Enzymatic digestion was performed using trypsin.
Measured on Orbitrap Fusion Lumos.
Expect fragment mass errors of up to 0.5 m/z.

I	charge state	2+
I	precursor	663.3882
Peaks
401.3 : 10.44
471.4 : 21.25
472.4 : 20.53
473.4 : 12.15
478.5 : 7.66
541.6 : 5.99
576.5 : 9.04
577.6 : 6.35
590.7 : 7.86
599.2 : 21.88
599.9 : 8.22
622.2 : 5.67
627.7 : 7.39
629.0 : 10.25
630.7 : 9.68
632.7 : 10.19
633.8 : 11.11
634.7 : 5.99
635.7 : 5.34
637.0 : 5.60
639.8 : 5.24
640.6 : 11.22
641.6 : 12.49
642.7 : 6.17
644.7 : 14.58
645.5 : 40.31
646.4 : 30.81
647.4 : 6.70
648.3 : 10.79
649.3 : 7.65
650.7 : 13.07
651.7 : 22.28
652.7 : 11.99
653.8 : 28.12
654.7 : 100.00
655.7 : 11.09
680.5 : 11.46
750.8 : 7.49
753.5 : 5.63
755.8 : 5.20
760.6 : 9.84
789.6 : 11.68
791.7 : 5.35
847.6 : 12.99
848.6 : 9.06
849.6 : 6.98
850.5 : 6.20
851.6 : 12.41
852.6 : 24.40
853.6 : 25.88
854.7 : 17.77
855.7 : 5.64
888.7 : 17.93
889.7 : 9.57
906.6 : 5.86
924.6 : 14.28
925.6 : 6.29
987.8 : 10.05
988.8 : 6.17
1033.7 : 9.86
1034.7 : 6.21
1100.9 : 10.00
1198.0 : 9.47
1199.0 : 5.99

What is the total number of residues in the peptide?
The peptide has 12 residues.

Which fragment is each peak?
- y(5), 576.5
- y(8) +VNV, 888.7
- y(9) +V, 987.8
- y(10) +L, 1100.9
- y(11) +P, 1198.0
- b(6), 651.7
- b(7) +V, 750.8
- b(9)-NH3, 847.6
- y(7) or b(8)-H2O, 789.6
- parent-H2O++, 654.7
- b(6) iso1, 652.7
- b(9)-NH3 iso1, 848.6
- y(8) iso1, 889.7
- y(9) iso1, 988.8
- y(11) iso1, 1199.0

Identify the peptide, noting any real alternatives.
KPLVVNVGGTWR (secure, 99%)

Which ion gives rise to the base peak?
The peak at m/z 654.7 comes from parent-H2O++, that is, the whole peptide after loss of water.